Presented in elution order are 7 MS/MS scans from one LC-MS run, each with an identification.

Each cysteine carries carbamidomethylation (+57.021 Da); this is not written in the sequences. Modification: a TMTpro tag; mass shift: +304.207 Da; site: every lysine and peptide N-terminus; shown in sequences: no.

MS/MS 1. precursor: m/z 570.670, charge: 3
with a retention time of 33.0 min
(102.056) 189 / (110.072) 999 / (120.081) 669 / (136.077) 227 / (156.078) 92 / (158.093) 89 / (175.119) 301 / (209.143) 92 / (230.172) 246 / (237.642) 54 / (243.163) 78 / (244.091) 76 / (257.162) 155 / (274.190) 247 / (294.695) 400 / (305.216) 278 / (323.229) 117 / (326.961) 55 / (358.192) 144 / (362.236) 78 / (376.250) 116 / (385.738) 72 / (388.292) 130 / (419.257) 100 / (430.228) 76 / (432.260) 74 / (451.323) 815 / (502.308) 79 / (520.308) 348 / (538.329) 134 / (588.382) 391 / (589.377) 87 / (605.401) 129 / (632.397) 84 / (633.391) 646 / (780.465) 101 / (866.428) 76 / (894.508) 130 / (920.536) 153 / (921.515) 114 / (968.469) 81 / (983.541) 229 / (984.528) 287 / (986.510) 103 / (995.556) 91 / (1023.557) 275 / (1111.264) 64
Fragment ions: 451.323 [y1], 588.382 [y2], 294.695 [y2(2+)], 362.236 [b1], 419.257 [b2], 520.308 [b3], 633.391 [b4], 780.465 [b5], 894.508 [b7], 1023.557 [b8], 605.401 [a4], 995.556 [a8], 102.056 [immonium E], 110.072 [immonium H], 120.081 [immonium F], 305.216 [cleaved tag]
Peptide call: GGTLFGGEVHK (confident, 99%)
Elemental formula: C65[13C]14H126N16[15N]4O21
Explained intensity: 59%
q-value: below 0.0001
Measured neutral mass: 1708.988 Da
Stretches of unproven order: none

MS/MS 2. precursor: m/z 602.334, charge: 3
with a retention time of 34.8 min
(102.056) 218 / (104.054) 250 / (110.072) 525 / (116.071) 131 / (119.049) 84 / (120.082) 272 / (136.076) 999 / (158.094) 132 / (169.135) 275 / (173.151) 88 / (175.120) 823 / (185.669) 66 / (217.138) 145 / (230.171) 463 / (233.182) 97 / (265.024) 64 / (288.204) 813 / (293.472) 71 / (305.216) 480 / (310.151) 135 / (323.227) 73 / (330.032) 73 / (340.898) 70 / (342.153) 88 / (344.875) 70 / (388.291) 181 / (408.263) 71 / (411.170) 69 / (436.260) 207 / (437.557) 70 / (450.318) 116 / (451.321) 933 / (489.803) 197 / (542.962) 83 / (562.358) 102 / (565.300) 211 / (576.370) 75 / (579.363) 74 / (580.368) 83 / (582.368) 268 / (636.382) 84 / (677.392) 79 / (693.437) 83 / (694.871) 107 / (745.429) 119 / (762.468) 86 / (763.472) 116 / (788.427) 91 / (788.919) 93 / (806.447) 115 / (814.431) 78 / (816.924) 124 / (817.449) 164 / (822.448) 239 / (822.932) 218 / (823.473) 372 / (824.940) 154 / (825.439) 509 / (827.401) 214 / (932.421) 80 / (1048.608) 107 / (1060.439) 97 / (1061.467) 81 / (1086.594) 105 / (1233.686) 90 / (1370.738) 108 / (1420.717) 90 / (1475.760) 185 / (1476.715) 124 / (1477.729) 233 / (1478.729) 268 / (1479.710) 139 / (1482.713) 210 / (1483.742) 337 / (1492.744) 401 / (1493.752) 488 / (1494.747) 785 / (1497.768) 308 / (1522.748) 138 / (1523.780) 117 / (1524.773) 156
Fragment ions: 175.120 [y1], 288.204 [y2], 489.803 [y5(2+)], 436.260 [b1], 565.300 [b2], 827.401 [b4], 694.871 [b6(2+)], 158.094 [y1-NH3], 1370.738 [b6-H2O], 408.263 [a1], 102.056 [immonium E], 104.054 [immonium M], 120.082 [immonium F], 305.216 [cleaved tag]
Peptide call: MEFDEKELR (confident, 99%)
Elemental formula: C67[13C]14H131N15[15N]4O24S
Explained intensity: 24%
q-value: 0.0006
Measured neutral mass: 1803.980 Da
Stretches of unproven order: F3-D4, E5-K6

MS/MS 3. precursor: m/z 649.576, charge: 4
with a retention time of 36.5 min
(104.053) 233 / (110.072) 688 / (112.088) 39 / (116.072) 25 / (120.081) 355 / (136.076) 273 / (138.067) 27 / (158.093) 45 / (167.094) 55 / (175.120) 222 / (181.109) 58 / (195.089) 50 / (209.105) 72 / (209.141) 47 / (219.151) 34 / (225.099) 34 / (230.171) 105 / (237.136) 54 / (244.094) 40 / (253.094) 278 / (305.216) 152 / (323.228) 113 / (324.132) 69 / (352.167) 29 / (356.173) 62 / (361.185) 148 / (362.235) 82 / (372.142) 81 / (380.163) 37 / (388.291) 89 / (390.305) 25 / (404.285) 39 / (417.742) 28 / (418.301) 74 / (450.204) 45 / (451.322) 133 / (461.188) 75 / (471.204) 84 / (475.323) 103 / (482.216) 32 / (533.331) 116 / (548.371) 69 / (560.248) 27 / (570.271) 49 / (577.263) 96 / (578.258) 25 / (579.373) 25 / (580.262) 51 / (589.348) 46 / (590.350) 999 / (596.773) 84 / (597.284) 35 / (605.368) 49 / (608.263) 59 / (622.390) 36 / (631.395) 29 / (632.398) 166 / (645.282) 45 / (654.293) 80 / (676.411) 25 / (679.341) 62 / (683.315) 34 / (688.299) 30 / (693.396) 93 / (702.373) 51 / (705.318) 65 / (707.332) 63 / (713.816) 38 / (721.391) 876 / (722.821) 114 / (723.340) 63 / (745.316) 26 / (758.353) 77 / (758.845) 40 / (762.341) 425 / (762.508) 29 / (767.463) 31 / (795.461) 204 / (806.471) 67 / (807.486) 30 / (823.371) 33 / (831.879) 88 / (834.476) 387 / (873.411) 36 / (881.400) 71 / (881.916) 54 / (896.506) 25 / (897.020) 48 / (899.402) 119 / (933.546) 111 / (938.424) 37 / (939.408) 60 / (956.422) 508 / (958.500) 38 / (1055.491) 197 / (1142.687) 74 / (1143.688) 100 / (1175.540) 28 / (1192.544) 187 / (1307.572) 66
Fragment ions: 175.120 [y1], 361.185 [y3], 577.263 [y5], 705.318 [y6], 762.341 [y7], 899.402 [y8], 450.204 [y8(2+)], 956.422 [y9], 1055.491 [y10], 1192.544 [y11], 596.773 [y11(2+)], 1307.572 [y12], 654.293 [y12(2+)], 722.821 [y13(2+)], 482.216 [y13(3+)], 831.879 [y15(2+)], 881.400 [y16(2+)], 362.235 [b1], 475.323 [b2], 590.350 [b3], 721.391 [b4], 834.476 [b5], 933.546 [b6], 702.373 [b10(2+)], 158.093 [y1-NH3], 688.299 [y6-NH3], 745.316 [y7-NH3], 645.282 [y12-H2O(2+)], 713.816 [y13-H2O(2+)], 823.371 [y15-NH3(2+)], 693.396 [a4], 167.094 [internal GH-CO], 181.109 [internal AH-CO], 195.089 [internal GH], 209.105 [internal AH], 209.141 [internal HV-CO], 225.099 [internal HD-CO], 237.136 [internal HV], 253.094 [internal HD], 324.132 [internal AHD], 356.173 [internal FAH], 461.188 [internal AHDH], 471.204 [internal FAHD], 104.053 [immonium M], 110.072 [immonium H], 112.088 [immonium R-NH3], 120.081 [immonium F], 305.216 [cleaved tag]
Peptide call: GLDMLVFAHDHVGHGQSEGER (confident, 99%)
Elemental formula: C105[13C]7H172N32[15N]2O35S
Explained intensity: 71%
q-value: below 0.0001
Measured neutral mass: 2594.275 Da
Stretches of unproven order: F7-A8, S17-E18, G19-E20

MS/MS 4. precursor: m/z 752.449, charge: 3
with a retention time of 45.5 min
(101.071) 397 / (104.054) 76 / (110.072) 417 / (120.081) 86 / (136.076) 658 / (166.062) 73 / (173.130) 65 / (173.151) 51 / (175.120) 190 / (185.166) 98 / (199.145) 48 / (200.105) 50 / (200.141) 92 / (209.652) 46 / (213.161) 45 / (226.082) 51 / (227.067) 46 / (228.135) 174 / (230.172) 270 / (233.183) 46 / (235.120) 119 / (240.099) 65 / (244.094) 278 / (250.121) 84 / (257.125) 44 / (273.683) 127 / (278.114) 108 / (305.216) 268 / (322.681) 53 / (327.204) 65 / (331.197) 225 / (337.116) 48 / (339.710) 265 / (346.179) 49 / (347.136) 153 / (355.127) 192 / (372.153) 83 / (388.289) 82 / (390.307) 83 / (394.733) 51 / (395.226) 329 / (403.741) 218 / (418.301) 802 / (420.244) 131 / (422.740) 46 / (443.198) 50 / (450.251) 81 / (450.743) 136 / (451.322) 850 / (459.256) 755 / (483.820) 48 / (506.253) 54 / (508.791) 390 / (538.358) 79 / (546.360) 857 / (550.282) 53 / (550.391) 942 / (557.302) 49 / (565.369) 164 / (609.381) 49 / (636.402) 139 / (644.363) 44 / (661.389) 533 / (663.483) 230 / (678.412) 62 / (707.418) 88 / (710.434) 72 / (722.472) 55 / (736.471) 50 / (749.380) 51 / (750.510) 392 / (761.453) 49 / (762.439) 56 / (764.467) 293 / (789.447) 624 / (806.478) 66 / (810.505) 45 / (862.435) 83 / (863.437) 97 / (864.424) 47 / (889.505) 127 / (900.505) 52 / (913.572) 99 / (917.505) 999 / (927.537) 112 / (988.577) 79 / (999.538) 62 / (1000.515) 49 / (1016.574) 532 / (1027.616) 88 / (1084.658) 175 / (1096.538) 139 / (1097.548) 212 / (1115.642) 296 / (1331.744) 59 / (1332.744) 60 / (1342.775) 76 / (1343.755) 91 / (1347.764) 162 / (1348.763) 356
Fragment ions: 451.322 [y1], 550.391 [y2], 750.510 [y4], 913.572 [y5], 1027.616 [y6], 418.301 [b1], 546.360 [b2], 661.389 [b3], 789.447 [b4], 917.505 [b5], 1016.574 [b6], 1115.642 [b7], 1342.775 [b9], 644.363 [b3-NH3], 390.307 [a1], 761.453 [a4], 889.505 [a5], 988.577 [a6], 185.166 [internal VI-CO], 199.145 [internal VV], 200.141 [internal QV-CO], 213.161 [internal VI], 228.135 [internal QV], 244.094 [internal QD], 250.121 [internal NY-CO], 257.125 [internal QQ], 278.114 [internal NY], 327.204 [internal QVV], 372.153 [internal QDQ], 101.071 [immonium Q], 136.076 [immonium Y], 305.216 [cleaved tag]
Peptide call: LQDQQVVINYSIVK (confident, 99%)
Elemental formula: C90[13C]14H173N21[15N]4O29
Explained intensity: 54%
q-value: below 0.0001
Measured neutral mass: 2254.325 Da
Stretches of unproven order: S11-I12

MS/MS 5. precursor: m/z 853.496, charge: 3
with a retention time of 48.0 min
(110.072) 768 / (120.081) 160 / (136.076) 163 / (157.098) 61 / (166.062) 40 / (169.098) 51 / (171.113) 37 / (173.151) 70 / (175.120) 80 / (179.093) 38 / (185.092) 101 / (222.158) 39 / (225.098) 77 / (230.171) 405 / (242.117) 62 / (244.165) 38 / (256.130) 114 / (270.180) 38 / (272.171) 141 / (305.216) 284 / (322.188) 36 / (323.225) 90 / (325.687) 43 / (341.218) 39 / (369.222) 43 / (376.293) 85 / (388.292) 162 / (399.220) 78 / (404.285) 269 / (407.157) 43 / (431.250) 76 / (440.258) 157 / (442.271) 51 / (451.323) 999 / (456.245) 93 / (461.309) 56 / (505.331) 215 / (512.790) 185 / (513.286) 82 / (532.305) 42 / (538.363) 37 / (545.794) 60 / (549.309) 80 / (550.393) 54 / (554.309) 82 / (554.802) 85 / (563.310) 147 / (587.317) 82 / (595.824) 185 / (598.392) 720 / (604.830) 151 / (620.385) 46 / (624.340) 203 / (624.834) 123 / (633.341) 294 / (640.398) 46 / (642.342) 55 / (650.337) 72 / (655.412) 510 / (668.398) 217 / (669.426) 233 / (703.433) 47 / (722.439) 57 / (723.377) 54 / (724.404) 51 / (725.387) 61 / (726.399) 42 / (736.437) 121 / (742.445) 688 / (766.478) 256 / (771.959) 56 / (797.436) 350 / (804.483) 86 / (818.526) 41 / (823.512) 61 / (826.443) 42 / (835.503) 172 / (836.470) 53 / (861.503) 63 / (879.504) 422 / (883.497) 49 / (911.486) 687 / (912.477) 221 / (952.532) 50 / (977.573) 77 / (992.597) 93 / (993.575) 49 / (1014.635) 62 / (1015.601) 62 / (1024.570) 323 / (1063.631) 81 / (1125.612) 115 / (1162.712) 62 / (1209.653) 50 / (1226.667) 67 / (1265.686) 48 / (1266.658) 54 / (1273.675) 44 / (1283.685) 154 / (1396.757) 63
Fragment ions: 451.323 [y1], 598.392 [y2], 655.412 [y3], 742.445 [y4], 879.504 [y5], 440.258 [y5(2+)], 992.597 [y6], 1063.631 [y7], 1162.712 [y8], 404.285 [b1], 505.331 [b2], 668.398 [b3], 797.436 [b4], 911.486 [b5], 1024.570 [b6], 1125.612 [b7], 1226.667 [b8], 1283.685 [b9], 1396.757 [b10], 952.532 [b15(2+)], 861.503 [y5-H2O], 431.250 [y5-H2O(2+)], 1209.653 [b8-NH3], 1265.686 [b9-H2O], 1266.658 [b9-NH3], 376.293 [a1], 640.398 [a3], 171.113 [internal GI], 225.098 [internal HS], 322.188 [internal AIH], 341.218 [internal GIVA], 407.157 [internal YEN], 110.072 [immonium H], 120.081 [immonium F], 136.076 [immonium Y], 305.216 [cleaved tag]
Peptide call: VTYENLTTGIVAIHSGFK (fairly confident, 90%)
Elemental formula: C105[13C]14H190N24[15N]4O33
Explained intensity: 58%
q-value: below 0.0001
Measured neutral mass: 2557.466 Da
Stretches of unproven order: none

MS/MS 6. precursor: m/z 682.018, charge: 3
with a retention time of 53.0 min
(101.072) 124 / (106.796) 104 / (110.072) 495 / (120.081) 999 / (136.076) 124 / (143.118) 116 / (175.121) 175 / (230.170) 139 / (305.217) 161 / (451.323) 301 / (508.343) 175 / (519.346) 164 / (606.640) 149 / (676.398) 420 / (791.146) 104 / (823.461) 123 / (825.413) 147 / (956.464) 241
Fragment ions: 175.121 [y1], 825.413 [y7], 956.464 [y8], 676.398 [b4], 823.461 [b5], 101.072 [immonium Q], 110.072 [immonium H], 120.081 [immonium F], 305.217 [cleaved tag]
Peptide call: IGSNFQHMMMFAGLR (fairly confident, 90%)
Elemental formula: C84[13C]7H143N23[15N]2O22S3
Explained intensity: 68%
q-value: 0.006
Measured neutral mass: 2043.032 Da
Stretches of unproven order: I1-N4, Q6-H7, M9-L14

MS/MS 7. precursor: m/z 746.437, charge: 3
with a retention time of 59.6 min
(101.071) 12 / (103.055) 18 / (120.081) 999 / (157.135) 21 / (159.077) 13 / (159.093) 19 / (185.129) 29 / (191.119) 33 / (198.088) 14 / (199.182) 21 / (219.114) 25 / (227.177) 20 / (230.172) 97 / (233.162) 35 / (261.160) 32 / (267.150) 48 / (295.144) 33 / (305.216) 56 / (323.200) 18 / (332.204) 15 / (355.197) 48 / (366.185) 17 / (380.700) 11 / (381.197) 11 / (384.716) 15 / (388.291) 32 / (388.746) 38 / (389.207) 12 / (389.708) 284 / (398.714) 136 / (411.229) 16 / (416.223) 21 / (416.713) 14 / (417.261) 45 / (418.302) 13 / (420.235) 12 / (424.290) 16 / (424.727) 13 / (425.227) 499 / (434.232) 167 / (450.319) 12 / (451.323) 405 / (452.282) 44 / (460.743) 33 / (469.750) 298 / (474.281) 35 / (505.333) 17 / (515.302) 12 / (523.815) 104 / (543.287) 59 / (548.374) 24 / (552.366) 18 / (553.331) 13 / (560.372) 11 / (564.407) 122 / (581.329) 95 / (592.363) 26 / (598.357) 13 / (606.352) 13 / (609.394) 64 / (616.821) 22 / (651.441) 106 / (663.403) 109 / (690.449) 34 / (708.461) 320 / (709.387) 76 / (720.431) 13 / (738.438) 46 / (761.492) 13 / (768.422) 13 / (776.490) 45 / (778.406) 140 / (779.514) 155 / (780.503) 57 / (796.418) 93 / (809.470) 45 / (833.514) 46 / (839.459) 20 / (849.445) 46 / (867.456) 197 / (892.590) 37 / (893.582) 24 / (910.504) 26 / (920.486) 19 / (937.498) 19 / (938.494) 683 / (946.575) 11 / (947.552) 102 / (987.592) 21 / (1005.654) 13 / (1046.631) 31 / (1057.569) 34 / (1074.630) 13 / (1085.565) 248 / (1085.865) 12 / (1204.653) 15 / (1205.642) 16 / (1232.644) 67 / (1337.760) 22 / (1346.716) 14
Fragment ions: 451.323 [y1], 564.407 [y2], 651.441 [y3], 708.461 [y4], 892.590 [y6], 452.282 [b1], 581.329 [b2], 709.387 [b3], 796.418 [b4], 867.456 [b5], 938.494 [b6], 1085.565 [b7], 1232.644 [b8], 690.449 [y4-H2O], 761.492 [y5-H2O], 778.406 [b4-H2O], 849.445 [b5-H2O], 920.486 [b6-H2O], 424.290 [a1], 553.331 [a2], 768.422 [a4], 839.459 [a5], 910.504 [a6], 1057.569 [a7], 157.135 [internal LA-CO], 159.077 [internal SA], 185.129 [internal LA], 191.119 [internal AF-CO], 199.182 [internal LL-CO], 219.114 [internal AF], 227.177 [internal LL], 261.160 [internal FL], 267.150 [internal FF-CO], 295.144 [internal FF], 366.185 [internal AFF], 101.071 [immonium Q], 120.081 [immonium F], 305.216 [cleaved tag]
Peptide call: FEQSAAFFLLAGSLK (confident, 99%)
Elemental formula: C94[13C]14H167N19[15N]4O27
Explained intensity: 57%
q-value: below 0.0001
Measured neutral mass: 2236.289 Da
Stretches of unproven order: L10-A11
Another precursor seems to contribute: SLSALGNVISALAEGTK, charge 3, m/z 747.11; its peaks: 505.333 [b2], 592.363 [b3], 609.394 [y3], 663.403 [b4], 738.438 [y4], 776.490 [b5], 809.470 [y5], 833.514 [b6], 947.552 [b7]

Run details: The sample originates from Mus musculus. Conditions of this sample: material: medial prefrontal cortex. Proteins were cut into peptides with trypsin. Instrument: Orbitrap Fusion Lumos.